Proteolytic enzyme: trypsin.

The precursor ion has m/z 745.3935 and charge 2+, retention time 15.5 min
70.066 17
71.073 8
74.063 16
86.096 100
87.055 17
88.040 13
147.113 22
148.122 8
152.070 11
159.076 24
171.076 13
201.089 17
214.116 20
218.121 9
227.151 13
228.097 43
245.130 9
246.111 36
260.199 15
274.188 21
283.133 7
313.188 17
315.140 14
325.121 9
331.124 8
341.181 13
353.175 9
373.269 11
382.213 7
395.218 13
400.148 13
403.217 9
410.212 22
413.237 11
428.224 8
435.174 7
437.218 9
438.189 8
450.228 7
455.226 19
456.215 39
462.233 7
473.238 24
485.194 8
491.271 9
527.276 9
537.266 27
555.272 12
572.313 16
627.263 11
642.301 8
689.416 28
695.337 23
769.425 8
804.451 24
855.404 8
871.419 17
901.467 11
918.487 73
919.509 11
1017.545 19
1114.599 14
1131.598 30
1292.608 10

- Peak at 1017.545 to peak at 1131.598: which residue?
  The spacing of 114.053 matches asparagine (N), whose residue mass is 114.043.

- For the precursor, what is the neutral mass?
  1488.772 Da, the result of (m/z minus 1.00728) times 2.

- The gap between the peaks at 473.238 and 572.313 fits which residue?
  Taking the difference yields 99.075, in agreement with valine (V), residue mass 99.068.

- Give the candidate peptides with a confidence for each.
  1) TGSLNVNDTSQLIK, almost certain, 99%

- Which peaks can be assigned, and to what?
  y1 147.113 | y2 260.199 | y3 373.269 | y6 689.416 | y7 804.451 | y8 918.487 | y9 1017.545 | y10 1131.598 | b2 159.076 | b3 246.111 | b5 473.238 | b6 572.313 | y8-NH3 901.467 | y10-NH3 1114.599 | b3-H2O 228.097 | b4-H2O 341.181 | b5-H2O 455.226 | b5-NH3 456.215 | b6-NH3 555.272 | a1 74.063 | a3 218.121 | NV internal 214.116 | NDT internal 331.124 | L/I immonium 86.096 | N immonium 87.055 | D immonium 88.040